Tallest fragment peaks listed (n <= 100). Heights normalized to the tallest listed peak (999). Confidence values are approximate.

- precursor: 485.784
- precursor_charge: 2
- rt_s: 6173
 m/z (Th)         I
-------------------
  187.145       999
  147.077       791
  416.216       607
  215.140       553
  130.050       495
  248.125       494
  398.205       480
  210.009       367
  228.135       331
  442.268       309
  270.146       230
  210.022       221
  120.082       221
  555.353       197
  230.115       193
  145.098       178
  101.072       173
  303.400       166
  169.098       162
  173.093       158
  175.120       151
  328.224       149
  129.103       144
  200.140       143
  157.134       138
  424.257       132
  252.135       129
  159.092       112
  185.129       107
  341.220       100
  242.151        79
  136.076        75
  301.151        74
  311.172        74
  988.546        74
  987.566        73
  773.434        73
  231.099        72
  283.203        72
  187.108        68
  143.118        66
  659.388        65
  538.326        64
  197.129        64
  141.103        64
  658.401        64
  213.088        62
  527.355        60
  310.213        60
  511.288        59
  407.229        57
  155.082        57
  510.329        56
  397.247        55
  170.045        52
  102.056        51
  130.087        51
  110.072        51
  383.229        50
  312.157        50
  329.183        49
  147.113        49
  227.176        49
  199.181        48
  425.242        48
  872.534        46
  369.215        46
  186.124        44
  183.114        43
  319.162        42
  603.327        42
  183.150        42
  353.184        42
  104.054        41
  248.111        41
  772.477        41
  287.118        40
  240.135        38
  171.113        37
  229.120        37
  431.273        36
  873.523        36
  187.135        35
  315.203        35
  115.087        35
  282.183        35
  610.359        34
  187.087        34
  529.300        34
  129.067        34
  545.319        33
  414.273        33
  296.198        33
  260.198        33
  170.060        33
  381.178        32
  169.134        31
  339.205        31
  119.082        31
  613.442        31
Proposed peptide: TLLNIPATQ
How sure: near certain, 99%
Not ruled out: none close
Calculated mass: 969.5495 Da
Intensity explained: 66%
Cleavages seen: 7 of 8
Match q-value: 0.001
Taxon: Drosophila melanogaster
Neutral mass: 969.553 Da
Peptide ends: one end was not made by the enzyme
Fragment assignments: [(147.077, "y1"), (248.125, "y2"), (319.162, "y3"), (416.216, "y4"), (529.300, "y5"), (215.140, "b2"), (328.224, "b3"), (442.268, "b4"), (555.353, "b5"), (129.067, "y1-H2O"), (130.050, "y1-NH3"), (230.115, "y2-H2O"), (231.099, "y2-NH3"), (301.151, "y3-H2O"), (398.205, "y4-H2O"), (511.288, "y5-H2O"), (197.129, "b2-H2O"), (310.213, "b3-H2O"), (424.257, "b4-H2O"), (425.242, "b4-NH3"), (538.326, "b5-NH3"), (187.145, "a2"), (414.273, "a4"), (527.355, "a5"), (141.103, "int PA-CO"), (145.098, "int AT-CO"), (155.082, "int AT-H2O"), (169.098, "int PA"), (173.093, "int AT"), (199.181, "int LL-CO"), (200.140, "int LN-CO"), (227.176, "int LL"), (228.135, "int LN"), (252.135, "int PAT-H2O"), (270.146, "int PAT"), (282.183, "int IPA"), (341.220, "int LLN"), (383.229, "int IPAT"), (101.072, "immonium Q")]

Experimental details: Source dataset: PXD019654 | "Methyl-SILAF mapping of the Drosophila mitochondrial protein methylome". Material from Drosophila melanogaster was analysed. Digestion: trypsin. Fragmented by HCD.